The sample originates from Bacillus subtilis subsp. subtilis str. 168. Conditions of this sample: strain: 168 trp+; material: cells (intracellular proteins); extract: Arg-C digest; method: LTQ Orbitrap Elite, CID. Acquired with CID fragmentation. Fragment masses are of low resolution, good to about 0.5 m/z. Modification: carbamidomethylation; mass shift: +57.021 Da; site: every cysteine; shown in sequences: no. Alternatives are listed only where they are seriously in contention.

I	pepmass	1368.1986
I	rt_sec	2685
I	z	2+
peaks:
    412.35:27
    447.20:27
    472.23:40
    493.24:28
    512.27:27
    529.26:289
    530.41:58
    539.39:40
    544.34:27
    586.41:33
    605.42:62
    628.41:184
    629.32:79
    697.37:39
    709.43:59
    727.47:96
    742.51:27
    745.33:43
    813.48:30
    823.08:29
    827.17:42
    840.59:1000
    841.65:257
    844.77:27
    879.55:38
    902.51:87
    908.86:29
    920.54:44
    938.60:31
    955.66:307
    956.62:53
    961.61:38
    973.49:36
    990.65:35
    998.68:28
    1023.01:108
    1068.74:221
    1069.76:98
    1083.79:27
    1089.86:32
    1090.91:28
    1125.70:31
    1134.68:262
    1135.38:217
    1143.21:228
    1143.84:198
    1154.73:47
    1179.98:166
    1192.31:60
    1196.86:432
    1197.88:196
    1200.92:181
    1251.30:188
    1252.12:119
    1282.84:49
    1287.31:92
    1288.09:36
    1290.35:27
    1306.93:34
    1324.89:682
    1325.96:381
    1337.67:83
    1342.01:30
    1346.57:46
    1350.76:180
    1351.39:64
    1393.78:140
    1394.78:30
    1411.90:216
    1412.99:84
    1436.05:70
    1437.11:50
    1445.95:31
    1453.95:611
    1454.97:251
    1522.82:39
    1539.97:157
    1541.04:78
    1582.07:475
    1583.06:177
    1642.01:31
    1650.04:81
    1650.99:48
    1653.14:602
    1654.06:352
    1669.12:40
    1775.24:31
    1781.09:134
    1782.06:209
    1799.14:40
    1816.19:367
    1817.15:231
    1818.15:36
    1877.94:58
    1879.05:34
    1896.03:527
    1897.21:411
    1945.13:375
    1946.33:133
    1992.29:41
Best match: YATDQIVEYAKEKQIDLVVGPEAR
Confidence in the match: firm, 99%
Modified residues: none
Chemical formula: C122H195N31O40
Monoisotopic mass: 2734.4178 Da
Share of listed intensity explained: 79%
Bonds covered: 17 of 23
Protein's organism: Bacillus subtilis
Precursor neutral mass: 2734.383 Da
Fragment annotation: y5 at 529.26, y6 at 628.41, y7 at 727.47, y8 at 840.59, y9 at 955.66, y10 at 1068.74, y11 at 1196.86, y12 at 1324.89, y13 at 1453.95, y14 at 1582.07, y15 at 1653.14, y15++ at 827.17, y16 at 1816.19, y16++ at 908.86, y17 at 1945.13, y18++ at 1023.01, y20++ at 1143.21, y21++ at 1200.92, y22++ at 1251.30, b8 at 920.54, b10 at 1154.73, b11 at 1282.84, b12 at 1411.90, b13 at 1539.97, b15 at 1781.09, b16 at 1896.03, y7-H2O at 709.43, y9-NH3 at 938.60, y12-H2O at 1306.93, y13-H2O at 1436.05, y16-NH3 at 1799.14, b8-H2O at 902.51, b12-H2O at 1393.78, b13-NH3 at 1522.82, b14-H2O at 1650.04, y5 isotope at 530.41, y6 isotope at 629.32, y8 isotope at 841.65, y9 isotope at 956.62, y10 isotope at 1069.76, y11 isotope at 1197.88, y12 isotope at 1325.96, b12 isotope at 1412.99, y13-H2O isotope at 1437.11, y13 isotope at 1454.97, b13 isotope at 1541.04, y14 isotope at 1583.06, y15 isotope at 1654.06, y16 isotope at 1817.15, b16 isotope at 1897.21, y17 isotope at 1946.33